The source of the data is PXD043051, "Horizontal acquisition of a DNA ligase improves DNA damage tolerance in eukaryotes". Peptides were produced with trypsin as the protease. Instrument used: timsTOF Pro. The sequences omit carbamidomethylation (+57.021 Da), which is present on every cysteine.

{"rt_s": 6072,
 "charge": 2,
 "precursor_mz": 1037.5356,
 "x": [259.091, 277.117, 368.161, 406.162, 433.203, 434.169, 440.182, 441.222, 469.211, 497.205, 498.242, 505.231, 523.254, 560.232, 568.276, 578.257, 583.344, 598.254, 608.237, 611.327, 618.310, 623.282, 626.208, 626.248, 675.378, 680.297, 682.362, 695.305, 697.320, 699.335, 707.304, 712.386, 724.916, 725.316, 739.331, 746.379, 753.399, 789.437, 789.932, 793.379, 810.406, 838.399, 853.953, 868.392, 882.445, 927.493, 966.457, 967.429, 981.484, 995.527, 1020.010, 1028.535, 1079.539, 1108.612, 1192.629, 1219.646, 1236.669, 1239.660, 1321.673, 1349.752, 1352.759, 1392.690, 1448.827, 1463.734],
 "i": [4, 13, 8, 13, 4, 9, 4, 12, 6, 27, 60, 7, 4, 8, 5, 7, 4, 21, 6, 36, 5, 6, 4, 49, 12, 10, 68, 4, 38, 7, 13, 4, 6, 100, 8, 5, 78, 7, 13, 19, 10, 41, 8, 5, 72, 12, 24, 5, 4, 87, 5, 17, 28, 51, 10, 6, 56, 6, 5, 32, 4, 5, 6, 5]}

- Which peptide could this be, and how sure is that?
  GYFEEVIQLLEAALGHER
Probability: 99%

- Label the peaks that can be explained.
  441.222	y3
498.242	y4
611.327	y5
682.362	y6
753.399	y7
882.445	y8
995.527	y9
1108.612	y10
1236.669	y11
1349.752	y12
675.378	y12++
1448.827	y13
724.916	y13++
789.437	y14++
853.953	y15++
927.493	y16++
368.161	b3
497.205	b4
626.248	b5
725.316	b6
838.399	b7
966.457	b8
1079.539	b9
1192.629	b10
1321.673	b11
1392.690	b12
1463.734	b13
1219.646	y11-NH3
608.237	b5-H2O
707.304	b6-H2O
469.211	a4
598.254	a5
697.320	a6
810.406	a7
1028.535	p-H2O++
259.091	int(EE)
277.117	int(FE)
406.162	int(FEE)
440.182	int(YFE)
505.231	int(FEEV)

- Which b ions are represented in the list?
  b3, b4, b5, b6, b7, b8, b9, b10, b11, b12 and b13.